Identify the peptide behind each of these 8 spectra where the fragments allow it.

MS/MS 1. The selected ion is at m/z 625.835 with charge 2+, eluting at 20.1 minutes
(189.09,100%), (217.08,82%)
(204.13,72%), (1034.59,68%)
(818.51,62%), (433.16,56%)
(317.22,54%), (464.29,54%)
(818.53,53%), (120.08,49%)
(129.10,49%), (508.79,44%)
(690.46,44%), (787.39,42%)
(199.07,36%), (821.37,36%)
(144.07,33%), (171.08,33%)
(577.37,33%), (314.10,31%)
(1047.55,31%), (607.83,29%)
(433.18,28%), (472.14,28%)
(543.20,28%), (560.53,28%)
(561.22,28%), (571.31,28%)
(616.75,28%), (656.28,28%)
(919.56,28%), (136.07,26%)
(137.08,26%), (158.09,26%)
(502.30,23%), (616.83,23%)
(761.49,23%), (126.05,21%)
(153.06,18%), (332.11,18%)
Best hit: DTDTGALLFIGK
Match probability: 99%
Matched peaks:
- 120.08: Imm-F
- 189.09: a2
- 204.13: y2
- 217.08: b2
- 314.10: b3-H2O
- 317.22: y3
- 332.11: b3
- 433.16: b4
- 464.29: y4
- 508.79: y10-H2O^2
- 543.20: b6-H2O
- 561.22: b6
- 577.37: y5
- 616.83: precursor-H2O^2
- 656.28: b7-H2O
- 690.46: y6
- 761.49: y7
- 787.39: b8
- 818.51: y8
- 919.56: y9
- 1034.59: y10
- 1047.55: b10

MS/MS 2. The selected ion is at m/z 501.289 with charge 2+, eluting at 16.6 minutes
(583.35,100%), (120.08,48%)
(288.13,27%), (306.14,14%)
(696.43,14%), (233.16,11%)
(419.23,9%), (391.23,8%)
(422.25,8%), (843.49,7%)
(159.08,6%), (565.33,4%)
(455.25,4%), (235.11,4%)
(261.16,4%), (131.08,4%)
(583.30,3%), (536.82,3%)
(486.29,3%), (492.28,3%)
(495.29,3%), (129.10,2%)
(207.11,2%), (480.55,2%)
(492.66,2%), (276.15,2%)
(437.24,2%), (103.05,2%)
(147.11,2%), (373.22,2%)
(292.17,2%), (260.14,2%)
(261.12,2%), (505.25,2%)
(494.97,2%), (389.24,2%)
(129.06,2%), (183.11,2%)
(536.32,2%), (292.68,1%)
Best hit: ASFIPPLEK
Match probability: 99%
Matched peaks:
- 120.08: Imm-F
- 129.10: y1-H2O
- 131.08: a2
- 147.11: y1
- 159.08: b2
- 207.11: SF-CO internal
- 233.16: FI-CO internal
- 235.11: SF internal
- 261.16: FI internal
- 276.15: y2
- 288.13: b3-H2O
- 292.17: y5^2
- 306.14: b3
- 389.24: y3
- 391.23: a4
- 419.23: b4
- 422.25: y7^2
- 437.24: PPLE internal
- 486.29: y4
- 492.28: precursor-H2O^2
- 565.33: y5-H2O
- 583.35: y5
- 696.43: y6
- 843.49: y7

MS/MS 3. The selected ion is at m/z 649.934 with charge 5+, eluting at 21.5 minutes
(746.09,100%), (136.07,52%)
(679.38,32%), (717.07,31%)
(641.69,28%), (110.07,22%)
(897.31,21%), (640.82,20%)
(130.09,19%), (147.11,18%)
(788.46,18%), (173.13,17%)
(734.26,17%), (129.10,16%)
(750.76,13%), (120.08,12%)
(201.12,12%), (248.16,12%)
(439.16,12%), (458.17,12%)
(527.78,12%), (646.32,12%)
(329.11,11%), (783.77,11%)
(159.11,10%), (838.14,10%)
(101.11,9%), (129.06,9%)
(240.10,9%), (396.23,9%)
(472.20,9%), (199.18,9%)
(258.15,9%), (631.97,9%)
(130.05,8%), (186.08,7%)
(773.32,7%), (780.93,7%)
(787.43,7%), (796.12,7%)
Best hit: MPC(cam)TEDYLSLILNRLC(cam)VLHEKTPVSEK
Match probability: 90%
Matched peaks:
- 101.11: Imm-K
- 110.07: Imm-H
- 130.09: y1-NH3
- 136.07: Imm-Y
- 147.11: y1
- 173.13: LS-CO internal
- 201.12: LS internal
- 258.15: y2-H2O
- 527.78: y9^2
- 641.69: y16^3
- 646.32: precursor-H2O^5
- 679.38: y17^3
- 717.07: y18^3
- 734.26: b6
- 746.09: y19^3
- 783.77: y20^3
- 788.46: y7
- 838.14: y21^3
- 897.31: b7

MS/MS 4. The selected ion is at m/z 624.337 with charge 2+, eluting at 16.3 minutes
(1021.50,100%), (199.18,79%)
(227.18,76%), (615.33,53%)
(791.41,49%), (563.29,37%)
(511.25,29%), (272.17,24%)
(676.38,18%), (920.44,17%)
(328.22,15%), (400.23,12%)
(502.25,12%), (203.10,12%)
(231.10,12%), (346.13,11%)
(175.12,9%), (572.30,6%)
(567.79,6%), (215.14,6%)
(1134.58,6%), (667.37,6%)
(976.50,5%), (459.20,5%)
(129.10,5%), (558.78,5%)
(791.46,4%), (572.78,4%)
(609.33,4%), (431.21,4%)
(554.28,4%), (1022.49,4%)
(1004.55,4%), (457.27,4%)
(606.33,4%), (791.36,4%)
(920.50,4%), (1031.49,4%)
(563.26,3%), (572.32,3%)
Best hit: LLTEDIYQPR
Match probability: 99%
Matched peaks:
- 175.12: y1
- 199.18: a2
- 215.14: LT internal
- 227.18: b2
- 231.10: TE internal
- 272.17: y2
- 328.22: b3
- 346.13: TED internal
- 400.23: y3
- 457.27: b4
- 502.25: y8-H2O^2
- 511.25: y8^2
- 554.28: b5-H2O
- 558.78: y9-H2O^2
- 563.29: y4
- 567.79: y9^2
- 572.30: b5
- 615.33: precursor-H2O^2
- 667.37: b6-H2O
- 676.38: y5
- 791.41: y6
- 920.44: y7
- 976.50: b8
- 1021.50: y8
- 1134.58: y9

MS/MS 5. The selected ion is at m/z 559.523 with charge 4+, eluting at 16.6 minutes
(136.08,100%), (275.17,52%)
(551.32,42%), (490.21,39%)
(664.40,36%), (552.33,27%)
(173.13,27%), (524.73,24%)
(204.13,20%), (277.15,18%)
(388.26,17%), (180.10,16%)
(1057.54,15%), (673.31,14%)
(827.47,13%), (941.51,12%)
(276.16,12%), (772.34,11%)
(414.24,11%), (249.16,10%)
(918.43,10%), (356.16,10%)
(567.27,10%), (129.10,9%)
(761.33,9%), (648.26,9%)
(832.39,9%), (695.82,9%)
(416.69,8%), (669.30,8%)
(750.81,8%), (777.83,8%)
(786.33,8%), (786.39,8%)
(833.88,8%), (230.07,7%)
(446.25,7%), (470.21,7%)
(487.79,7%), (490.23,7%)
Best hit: IM(ox)KGEADAM(ox)SLDGGYLYIAGK
Match probability: 99%
Matched peaks:
- 129.10: y1-H2O
- 136.08: Imm-Y
- 204.13: y2
- 249.16: YL-CO internal
- 275.17: y3
- 276.16: y5^2
- 277.15: YL internal
- 388.26: y4
- 414.24: y7^2
- 416.69: b8^2
- 446.25: b4
- 490.21: b9^2
- 524.73: b10-H2O^2
- 551.32: y5
- 664.40: y6
- 777.83: b15-NH3^2
- 786.33: b15^2
- 827.47: y7
- 832.39: b8
- 833.88: b16-H2O^2
- 941.51: y9

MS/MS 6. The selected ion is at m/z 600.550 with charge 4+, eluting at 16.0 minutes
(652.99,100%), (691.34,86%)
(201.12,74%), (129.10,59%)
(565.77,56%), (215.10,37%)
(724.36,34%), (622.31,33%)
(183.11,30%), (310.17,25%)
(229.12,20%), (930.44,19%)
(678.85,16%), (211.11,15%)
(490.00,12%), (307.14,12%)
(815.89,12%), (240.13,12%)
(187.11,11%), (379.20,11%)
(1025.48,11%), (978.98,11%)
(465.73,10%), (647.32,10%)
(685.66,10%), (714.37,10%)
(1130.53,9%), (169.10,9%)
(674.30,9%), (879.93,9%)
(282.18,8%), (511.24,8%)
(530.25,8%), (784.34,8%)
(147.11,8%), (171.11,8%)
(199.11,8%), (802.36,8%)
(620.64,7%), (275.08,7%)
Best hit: EVVDPTKC(cam)NLLAEKQYGFC(cam)K
Match probability: 99%
Matched peaks:
- 129.10: y1-H2O
- 147.11: y1
- 171.11: PT-CO internal
- 187.11: VD-CO internal
- 199.11: PT internal
- 201.12: a2
- 211.11: b2-H2O
- 215.10: VD internal
- 229.12: b2
- 275.08: C(cam)N internal
- 307.14: y2
- 310.17: b3-H2O
- 465.73: y7^2
- 511.24: y4
- 530.25: y8^2
- 565.77: y9^2
- 620.64: y15^3
- 622.31: y10^2
- 652.99: y16^3
- 674.30: y5
- 678.85: y11^2
- 691.34: y17^3
- 724.36: y18^3
- 802.36: y6
- 815.89: y13^2
- 879.93: y14^2
- 930.44: y7
- 978.98: y16^2
- 1025.48: b9-H2O
- 1130.53: y9

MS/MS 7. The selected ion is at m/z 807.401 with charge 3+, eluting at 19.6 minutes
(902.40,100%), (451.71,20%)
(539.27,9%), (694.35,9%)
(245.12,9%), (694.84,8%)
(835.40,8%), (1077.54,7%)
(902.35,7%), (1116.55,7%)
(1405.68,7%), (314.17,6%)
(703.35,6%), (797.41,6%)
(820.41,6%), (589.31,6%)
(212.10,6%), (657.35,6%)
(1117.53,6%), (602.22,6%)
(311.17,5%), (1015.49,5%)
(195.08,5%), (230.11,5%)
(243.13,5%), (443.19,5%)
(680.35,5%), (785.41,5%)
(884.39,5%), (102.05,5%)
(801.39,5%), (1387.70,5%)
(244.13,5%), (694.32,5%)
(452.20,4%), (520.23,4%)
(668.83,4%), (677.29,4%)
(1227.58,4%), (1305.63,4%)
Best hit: KDEFPFALEVQTLPQTC(cam)DGPK
Match probability: 90%
Matched peaks:
- 102.05: Imm-E
- 230.11: QT internal
- 243.13: LE internal
- 244.13: b2
- 314.17: ALE internal
- 443.19: y8-NH3^2
- 451.71: y8^2
- 539.27: b9^2
- 677.29: y6
- 694.35: b12-H2O^2
- 694.84: b12-NH3^2
- 703.35: b12^2
- 801.39: precursor-H2O^3
- 820.41: y15-NH3^2
- 835.40: b7
- 884.39: y8-H2O
- 902.40: y8
- 1015.49: y9
- 1116.55: y10
- 1227.58: y11-NH3
- 1387.70: b12-H2O

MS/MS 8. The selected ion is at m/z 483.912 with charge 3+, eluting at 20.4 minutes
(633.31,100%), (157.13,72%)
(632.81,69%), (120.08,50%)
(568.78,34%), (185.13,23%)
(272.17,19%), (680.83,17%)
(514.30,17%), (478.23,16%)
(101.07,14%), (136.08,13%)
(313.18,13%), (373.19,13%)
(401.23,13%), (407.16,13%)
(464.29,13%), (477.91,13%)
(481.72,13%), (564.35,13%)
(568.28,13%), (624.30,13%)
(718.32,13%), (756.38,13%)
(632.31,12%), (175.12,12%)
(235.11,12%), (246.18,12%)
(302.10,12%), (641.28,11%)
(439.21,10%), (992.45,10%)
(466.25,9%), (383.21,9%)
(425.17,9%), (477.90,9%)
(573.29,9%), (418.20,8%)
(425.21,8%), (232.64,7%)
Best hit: no peptide assigned

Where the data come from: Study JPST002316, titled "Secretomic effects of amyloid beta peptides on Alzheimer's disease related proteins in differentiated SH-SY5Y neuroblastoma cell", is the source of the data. The sample was obtained from Homo sapiens. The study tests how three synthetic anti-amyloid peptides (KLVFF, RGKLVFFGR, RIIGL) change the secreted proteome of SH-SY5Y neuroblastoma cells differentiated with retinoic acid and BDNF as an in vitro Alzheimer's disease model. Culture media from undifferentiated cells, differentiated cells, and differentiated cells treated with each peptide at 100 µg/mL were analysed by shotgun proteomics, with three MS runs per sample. Digestion enzyme: trypsin. The method of fragmentation was HCD.